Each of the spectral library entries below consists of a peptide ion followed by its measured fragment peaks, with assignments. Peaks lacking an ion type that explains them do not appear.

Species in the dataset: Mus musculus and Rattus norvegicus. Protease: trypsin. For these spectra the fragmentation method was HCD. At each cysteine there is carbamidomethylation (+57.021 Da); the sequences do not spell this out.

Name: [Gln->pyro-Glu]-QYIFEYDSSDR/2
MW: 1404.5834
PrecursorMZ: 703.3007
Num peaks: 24
101.072 5 immonium Q
102.056 4 immonium E
120.082 100 immonium F
136.076 26 immonium Y
158.092 5 y1-NH3+
175.120 51 y1+
233.166 9 internal-IF-CO
247.109 7 a2+
249.124 19 internal-FE-CO
261.160 5 internal-IF
275.105 4 b2+
277.119 35 internal-FE
360.196 16 a3+
377.181 6 y3+
388.188 29 b3+
447.190 3 y4-NH3+
464.212 47 y4+
535.255 4 b4+
579.238 33 y5+
725.282 3 y6-NH3+
742.302 72 y6+
853.339 8 y7-H2O+
871.346 49 y7+
1018.415 40 y8+
ID confidence: 0.99

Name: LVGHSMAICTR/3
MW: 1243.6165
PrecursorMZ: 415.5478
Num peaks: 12
110.072 69 immonium H
112.088 12 immonium R-NH3
158.093 15 y1-NH3+
175.120 100 y1+
185.166 30 a2+
436.198 46 y3+
488.233 16 y8++
549.285 25 y4+
620.326 35 y5+
696.356 12 b7+
751.365 30 y6+
838.393 63 y7+
ID confidence: 0.99

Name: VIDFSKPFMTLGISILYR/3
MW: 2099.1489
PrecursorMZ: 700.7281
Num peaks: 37
104.054 4 immonium M
120.082 25 immonium F
136.077 11 immonium Y
143.119 9 internal-LG-CO
158.093 4 y1-NH3+
171.114 5 internal-LG
173.129 7 internal-IS-CO
175.120 25 y1+
183.115 6 internal-IS-H2O
185.166 100 a2+
187.145 8 internal-TL-CO
198.125 6 internal-SK-H2O
201.124 10 internal-IS
213.161 30 b2+
215.141 6 internal-TL
216.135 32 internal-SK
217.136 7 internal-PF-CO
229.119 6 internal-ID
235.108 12 internal-FS
245.130 9 internal-PF
263.105 10 internal-DF
321.158 8 y2-NH3+
328.186 17 b3+
338.185 9 y2+
350.137 4 internal-DFS
451.271 12 y3+
562.296 4 b5+
564.353 14 y4+
651.385 55 y5+
764.471 16 y6+
821.492 87 y7+
934.577 16 y8+
944.509 9 y16++
1035.621 17 y9+
1149.582 4 b10-NH3+
1410.785 33 y12+
1411.786 36 y12+ M+1
ID confidence: 0.99

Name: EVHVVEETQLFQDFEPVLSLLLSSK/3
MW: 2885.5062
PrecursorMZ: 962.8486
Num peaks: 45
101.072 14 immonium Q
110.072 8 immonium H
120.082 87 immonium F
129.103 8 y1-H2O+
169.134 20 internal-PV-CO
197.130 22 internal-PV
201.124 9 a2+
230.116 11 internal-TQ
233.166 7 internal-LF-CO
234.148 9 y2+
244.095 23 internal-QD
261.162 8 internal-LF
276.136 17 internal-FQ
277.119 7 internal-FE
321.180 22 y3+
366.180 15 b3+
391.163 23 internal-FQD
434.264 15 y4+
447.233 9 b4-H2O+
453.225 7 b8-H2O++
465.247 24 b4+
504.248 8 internal-LFQD
517.253 10 b9-H2O++
526.261 14 b9++
528.839 15 y10++
547.348 11 y5+
564.314 13 b5+
623.415 10 internal-PVLSLL
660.431 8 y6+
693.351 13 b6+
747.467 21 y7+
804.388 9 b7-H2O+
822.399 21 b7+
860.549 27 y8+
905.437 15 b8-H2O+
923.454 15 b8+
959.602 8 y9+
1033.493 21 b9-H2O+
1051.505 37 b9+
1056.671 100 y10+
1164.591 33 b10+
1185.711 18 y11+
1311.665 10 b11+
1332.763 15 y12+
1447.825 10 y13+
ID confidence: 0.99